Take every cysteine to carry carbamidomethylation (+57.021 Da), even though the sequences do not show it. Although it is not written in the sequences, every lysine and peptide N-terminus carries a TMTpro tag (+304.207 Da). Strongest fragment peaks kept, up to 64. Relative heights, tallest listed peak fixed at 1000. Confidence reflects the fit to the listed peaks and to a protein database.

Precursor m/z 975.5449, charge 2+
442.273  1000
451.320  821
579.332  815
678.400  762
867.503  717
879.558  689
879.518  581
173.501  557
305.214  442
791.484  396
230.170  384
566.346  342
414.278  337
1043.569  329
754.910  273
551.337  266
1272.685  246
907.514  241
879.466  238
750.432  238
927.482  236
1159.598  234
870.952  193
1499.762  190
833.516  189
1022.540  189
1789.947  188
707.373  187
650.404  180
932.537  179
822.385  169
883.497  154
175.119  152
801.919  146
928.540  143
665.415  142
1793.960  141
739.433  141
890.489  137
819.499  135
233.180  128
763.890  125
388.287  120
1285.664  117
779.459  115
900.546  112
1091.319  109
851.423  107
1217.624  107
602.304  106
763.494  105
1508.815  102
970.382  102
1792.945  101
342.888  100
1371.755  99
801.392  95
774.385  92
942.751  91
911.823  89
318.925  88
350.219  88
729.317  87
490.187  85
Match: HHVLHDQNVDK
P(correct): 99%
PTMs: only the fixed ones
Formula: C73[13C]14H138N22[15N]4O24
Error: +1.2 ppm
Matched intensity: 53%
Cleavages seen: 10 of 10
Fragment matches:
305.214 whole tag
350.219 internal HVL
414.278 a1
442.273 b1
451.320 y1
551.337 a2
566.346 y2
579.332 b2
650.404 a3
665.415 y3
678.400 b3
754.910 y10^2+
763.494 a4
779.459 y4
791.484 b4
890.489 y5-NH3
900.546 a5
907.514 y5
928.540 b5
1022.540 y6
1043.569 b6
1159.598 y7
1272.685 y8
1285.664 b8
1371.755 y9
1499.762 b10
1508.815 y10

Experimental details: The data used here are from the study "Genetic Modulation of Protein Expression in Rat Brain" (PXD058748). The origin of the sample is Rattus norvegicus. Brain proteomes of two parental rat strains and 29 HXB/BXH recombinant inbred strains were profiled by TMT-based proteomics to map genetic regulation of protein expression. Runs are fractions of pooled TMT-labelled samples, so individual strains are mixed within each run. Experimental condition: material: whole brain. The proteins were cleaved with trypsin. Recorded with HCD fragmentation (instrument: Orbitrap Fusion).